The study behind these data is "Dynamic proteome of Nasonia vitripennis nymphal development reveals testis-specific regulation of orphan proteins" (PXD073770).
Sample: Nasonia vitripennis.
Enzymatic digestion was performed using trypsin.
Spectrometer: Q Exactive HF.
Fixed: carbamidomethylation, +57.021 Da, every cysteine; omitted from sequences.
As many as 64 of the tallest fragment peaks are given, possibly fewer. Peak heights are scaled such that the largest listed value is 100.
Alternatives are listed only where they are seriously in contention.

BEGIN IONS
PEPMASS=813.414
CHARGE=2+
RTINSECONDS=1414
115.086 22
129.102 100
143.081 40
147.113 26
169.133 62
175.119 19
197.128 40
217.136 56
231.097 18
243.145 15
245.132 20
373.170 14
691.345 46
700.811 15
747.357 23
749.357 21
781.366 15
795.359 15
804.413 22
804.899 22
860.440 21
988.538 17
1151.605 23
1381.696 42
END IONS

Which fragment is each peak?
y1 147.11, y6 747.36, y7 860.44, y8 988.54, y9 1151.61, y11 1381.70, y11 2+ 691.35, b2 245.13, y1-H2O 129.10, b6-NH3 749.36, a2 217.14, parent-H2O 2+ 804.41, parent-NH3 2+ 804.90, TE internal 231.10, NK internal 243.15

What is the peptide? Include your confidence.
IMTEYKLNEDNKK, secure

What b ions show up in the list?
b2.

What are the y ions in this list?
y1, y6, y7, y8, y9 and y11.

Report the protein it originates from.
Eukaryotic translation initiation factor 3 subunit G (A0A7M7GB02), residues 35 to 47; it is shared, with other genes numbering 1.

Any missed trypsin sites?
2, C-terminal to K6 and K12.